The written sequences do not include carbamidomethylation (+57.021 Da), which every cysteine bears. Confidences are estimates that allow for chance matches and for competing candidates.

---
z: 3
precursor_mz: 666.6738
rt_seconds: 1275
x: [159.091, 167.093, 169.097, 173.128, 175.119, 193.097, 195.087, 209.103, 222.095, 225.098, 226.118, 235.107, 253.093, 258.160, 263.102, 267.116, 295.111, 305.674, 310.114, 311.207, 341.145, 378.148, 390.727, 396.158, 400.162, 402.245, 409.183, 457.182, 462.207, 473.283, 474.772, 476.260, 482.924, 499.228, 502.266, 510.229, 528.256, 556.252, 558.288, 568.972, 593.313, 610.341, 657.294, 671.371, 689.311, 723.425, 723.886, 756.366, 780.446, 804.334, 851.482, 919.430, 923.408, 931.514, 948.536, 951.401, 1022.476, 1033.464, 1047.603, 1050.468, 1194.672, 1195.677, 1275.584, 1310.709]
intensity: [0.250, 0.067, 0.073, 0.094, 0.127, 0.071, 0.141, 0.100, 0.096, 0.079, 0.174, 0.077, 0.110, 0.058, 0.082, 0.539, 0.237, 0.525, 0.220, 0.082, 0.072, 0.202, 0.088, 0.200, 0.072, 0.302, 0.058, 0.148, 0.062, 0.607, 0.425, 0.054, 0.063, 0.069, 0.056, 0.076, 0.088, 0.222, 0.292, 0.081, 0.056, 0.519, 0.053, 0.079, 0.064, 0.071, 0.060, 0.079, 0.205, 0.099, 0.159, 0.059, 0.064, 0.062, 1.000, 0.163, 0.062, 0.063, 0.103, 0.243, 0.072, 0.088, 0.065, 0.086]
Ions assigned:
m/z 167.09: int(GH-CO)
m/z 169.10: int(PA)
m/z 175.12: y(1)
m/z 195.09: int(GH)
m/z 209.10: int(HA)
m/z 225.10: int(HD-CO)
m/z 226.12: int(PAG)
m/z 235.11: int(DF-CO)
m/z 253.09: int(HD)
m/z 263.10: int(DF)
m/z 267.12: a(2)
m/z 295.11: b(2)
m/z 305.67: y(6)²⁺
m/z 310.11: int(GHD)
m/z 378.15: b(3)-H2O
m/z 390.73: y(8)²⁺
m/z 396.16: b(3)
m/z 400.16: int(HDF)
m/z 402.25: y(4)
m/z 409.18: int(VGHD)
m/z 457.18: int(GHDF)
m/z 473.28: y(5)
m/z 474.77: y(10)²⁺
m/z 476.26: int(PAGIH)
m/z 499.23: int(HDFV)
m/z 593.31: y(6)-NH3
m/z 610.34: y(6)
m/z 689.31: b(6)
m/z 723.43: y(7)
m/z 723.89: y(14)²⁺
m/z 780.45: y(8)
m/z 804.33: b(7)
m/z 851.48: y(9)
m/z 923.41: a(8)
m/z 931.51: y(10)-NH3
m/z 948.54: y(10)
m/z 951.40: b(8)
m/z 1022.48: a(9)
m/z 1047.60: y(11)
m/z 1050.47: b(9)
m/z 1194.67: y(12)
m/z 1195.68: y(12)+i
m/z 1275.58: b(12)
Hits:
1. MYTVGHDFVPAGIHAGGLR | 99%
PTMs: none
Molecular formula: C90H136N26O24S
Calculated mass: 1996.9942 Da
Precursor error: +2.7 ppm
Matched intensity: 79%
Bonds covered: 14 of 18
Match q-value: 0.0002
Source protein: Tryptophan synthase beta chain (trpB, A3DER4)
Position in protein: 323-341
Protein's organism: Acetivibrio thermocellus
Measured neutral mass: 1997.000 Da
Order not shown by the fragments: M1-Y2, V4-G5, G16-L18

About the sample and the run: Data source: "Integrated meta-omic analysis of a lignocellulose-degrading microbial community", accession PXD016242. Recorded for this sample: organism: SEM1b microbial consortium (Ruminiclostridium thermocellum, Coprothermobacter proteolyticus, Methanothermobacter thermautotrophicus and others); material: cells from culture; medium: spruce cellulose medium; time: 13 h. Proteins were proteolysed with trypsin. The spectra come from Q Exactive, and fragmentation was by HCD.